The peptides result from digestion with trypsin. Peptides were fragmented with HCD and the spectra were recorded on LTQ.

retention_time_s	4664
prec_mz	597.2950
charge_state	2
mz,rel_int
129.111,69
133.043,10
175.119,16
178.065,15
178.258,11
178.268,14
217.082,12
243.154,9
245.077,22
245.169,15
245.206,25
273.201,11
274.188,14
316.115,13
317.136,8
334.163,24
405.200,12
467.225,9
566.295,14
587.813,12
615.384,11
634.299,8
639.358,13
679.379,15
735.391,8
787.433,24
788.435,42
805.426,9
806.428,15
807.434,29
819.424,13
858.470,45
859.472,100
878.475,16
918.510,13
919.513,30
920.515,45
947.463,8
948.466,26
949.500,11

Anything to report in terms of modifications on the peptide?
Nope.

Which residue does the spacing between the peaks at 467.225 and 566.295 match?
The gap equals 99.070 and corresponds to valine (V), which has a residue mass of 99.068.

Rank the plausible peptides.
{"DEAAQIVYER": "99%"}

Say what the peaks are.
y1 = 175.119, a2 = 217.082, b2 = 245.077, b3 = 316.115, y3 = 467.225, y4 = 566.295, y5 = 679.379, y6 = 807.434, y7 = 878.475

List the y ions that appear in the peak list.
y1, y3, y4, y5, y6 and y7.